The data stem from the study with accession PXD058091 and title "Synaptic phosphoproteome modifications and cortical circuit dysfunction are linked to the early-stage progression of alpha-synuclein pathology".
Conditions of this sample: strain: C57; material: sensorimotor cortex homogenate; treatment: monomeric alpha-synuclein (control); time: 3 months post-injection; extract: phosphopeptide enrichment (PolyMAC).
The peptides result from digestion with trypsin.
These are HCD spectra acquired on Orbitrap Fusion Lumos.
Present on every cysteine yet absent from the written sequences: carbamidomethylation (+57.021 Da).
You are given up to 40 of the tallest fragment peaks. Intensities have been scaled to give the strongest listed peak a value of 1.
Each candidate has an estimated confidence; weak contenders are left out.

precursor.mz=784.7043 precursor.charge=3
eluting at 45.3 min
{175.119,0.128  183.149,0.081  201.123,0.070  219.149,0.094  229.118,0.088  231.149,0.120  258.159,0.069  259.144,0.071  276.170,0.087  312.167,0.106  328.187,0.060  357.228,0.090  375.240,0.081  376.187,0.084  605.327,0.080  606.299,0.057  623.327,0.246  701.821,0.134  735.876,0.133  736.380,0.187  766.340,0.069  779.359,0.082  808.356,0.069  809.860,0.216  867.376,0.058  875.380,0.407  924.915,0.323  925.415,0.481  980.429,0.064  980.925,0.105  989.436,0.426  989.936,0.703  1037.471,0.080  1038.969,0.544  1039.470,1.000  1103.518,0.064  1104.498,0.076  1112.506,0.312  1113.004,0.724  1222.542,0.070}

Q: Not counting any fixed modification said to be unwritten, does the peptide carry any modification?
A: No, there is none to report.

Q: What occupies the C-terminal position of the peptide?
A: Arginine [R].

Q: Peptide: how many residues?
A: Length: 19 residues.

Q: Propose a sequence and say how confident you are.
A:
1) KFVEVMSEYNATQSDYRER	0.99

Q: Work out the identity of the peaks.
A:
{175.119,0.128 [y1+]  183.149,0.081 [n/a]  201.123,0.070 [internal VE-CO]  219.149,0.094 [n/a]  229.118,0.088 [internal VE]  231.149,0.120 [n/a]  258.159,0.069 [b2-H2O+]  259.144,0.071 [b2-NH3+]  276.170,0.087 [b2+]  312.167,0.106 [y4++]  328.187,0.060 [internal VEV]  357.228,0.090 [b3-H2O+]  375.240,0.081 [b3+]  376.187,0.084 [internal FVE]  605.327,0.080 [n/a]  606.299,0.057 [y4-NH3+]  623.327,0.246 [y4+]  701.821,0.134 [y11++]  735.876,0.133 [n/a]  736.380,0.187 [n/a]  766.340,0.069 [y12++]  779.359,0.082 [n/a]  808.356,0.069 [y6-NH3+]  809.860,0.216 [y13++]  867.376,0.058 [n/a]  875.380,0.407 [y14++]  924.915,0.323 [y15++]  925.415,0.481 [y15++ 13C]  980.429,0.064 [y16-H2O++]  980.925,0.105 [y16-NH3++]  989.436,0.426 [y16++]  989.936,0.703 [y16++ 13C]  1037.471,0.080 [y8-NH3+]  1038.969,0.544 [y17++]  1039.470,1.000 [y17++ 13C]  1103.518,0.064 [n/a]  1104.498,0.076 [n/a]  1112.506,0.312 [y18++]  1113.004,0.724 [y18++ 13C]  1222.542,0.070 [y10-NH3+]}

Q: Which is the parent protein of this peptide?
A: Syntaxin-1A (Stx1a, O35526), residues 126 to 144.

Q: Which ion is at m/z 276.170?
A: m/z: 276.170 | Ion: b2+ | Description: the first 2 residues (KF), charge 1+

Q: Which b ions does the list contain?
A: b2 and b3.

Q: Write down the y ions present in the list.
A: y1, y4, y11, y12, y13, y14, y15, y16, y17 and y18.